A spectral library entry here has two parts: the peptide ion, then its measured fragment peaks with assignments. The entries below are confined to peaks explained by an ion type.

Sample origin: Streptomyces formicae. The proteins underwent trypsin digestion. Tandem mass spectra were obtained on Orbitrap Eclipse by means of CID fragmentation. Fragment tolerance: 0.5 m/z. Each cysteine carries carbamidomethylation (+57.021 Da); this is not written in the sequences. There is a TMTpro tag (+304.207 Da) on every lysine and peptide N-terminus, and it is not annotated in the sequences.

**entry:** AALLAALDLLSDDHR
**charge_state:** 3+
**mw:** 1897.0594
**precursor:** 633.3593
     mass  Relative Annotation
   312.13       918        y2
   427.17       284        y3
   464.81       633      b7^2
   522.28       337      b8^2
   542.36       524 y9^2 or b3-H2O
   560.31       999        b3
   561.42       176    b3 13C
   578.28       218     y10^2
   673.45       504        b4
   674.46       285    b4 13C
   742.33       714        y6
   744.45       577        b5
   745.49       197    b5 13C
   815.45       522        b6
   855.37       280        y7
   862.95       291     b14^2
   970.42       481        y8
  1043.65       260        b8
Assignment confidence: firm, 99%

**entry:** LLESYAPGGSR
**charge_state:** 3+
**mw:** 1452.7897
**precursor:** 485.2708
     mass  Relative Annotation
   237.16       471      y5^2
   272.61       109      y6^2
   354.20        27      y7^2
   376.22        60        y4
   398.17       201      y8^2
   418.29        61        b1
   446.86       999  b5-H2O^2
   455.73       399      b5^2
   462.12        33      y9^2
   473.26       972        y5
   474.24       302    y5 13C
   491.36        86      b6^2
   531.37        74        b2
   544.28       250        y6
   660.42       311        b3
   729.44       126    b4-H2O
   730.45        58 b4-H2O 13C
   747.49       150        b4
   748.64        19    b4 13C
   910.50        65        b5
Assignment confidence: firm, 99%

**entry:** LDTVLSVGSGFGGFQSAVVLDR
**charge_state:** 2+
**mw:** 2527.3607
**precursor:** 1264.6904
     mass  Relative Annotation
   418.39       142        b1
   502.38       156        y4
   533.35       647        b2
   634.43       236        b3
   635.36        89    b3 13C
   705.44       146        a4
   715.43       104    b4-H2O
   733.52       684        b4
   734.47       301    b4 13C
   846.54       726        b5
   847.45       431    b5 13C
   887.48       116        y8
   915.54       418    b6-H2O
   916.56       231 b6-H2O 13C
   933.52       307        b6
   934.55       183    b6 13C
  1014.60       979    b7-H2O
  1015.62       717 b7-H2O 13C
  1032.61       222        b7
  1033.61       100    b7 13C
  1089.70       257        b8
  1091.62       168       y10
  1148.62       375       y11
  1149.53       279   y11 13C
  1176.68       252        b9
  1177.74       127    b9 13C
  1215.69       118   b10-H2O
  1233.73       140       b10
  1295.68       144       y12
  1296.71       144   y12 13C
  1352.77       323       y13
  1380.81       269       b11
  1381.80       281   b11 13C
  1437.84       102       b12
  1439.75       245       y14
  1479.75       124   y15-NH3
  1496.77       999       y15
  1595.83       246       y16
  1665.86       122   y17-NH3
  1682.92       709       y17
  1795.94       353       y18
  1996.01       237       y20
Assignment confidence: firm, 99%

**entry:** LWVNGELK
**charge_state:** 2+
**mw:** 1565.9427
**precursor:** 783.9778
     mass  Relative Annotation
   390.31       123        a1
   418.29       528        b1
   419.22        51    b1 13C
   451.32       342        y1
   564.40       347        y2
   576.33        52        a2
   604.36       319        b2
   703.39       419        b3
   704.38        48    b3 13C
   750.43       259        y4
   775.39       598   p-H2O^2
   817.53       189        b4
   847.52        73    y5-NH3
   864.50       544        y5
   865.41        58    y5 13C
   874.57        76        b5
   963.57       387        y6
   964.55        64    y6 13C
  1003.51       314        b6
  1116.64       381        b7
  1117.60        67    b7 13C
  1149.60       999        y7
  1150.48        92    y7 13C
Assignment confidence: firm, 99%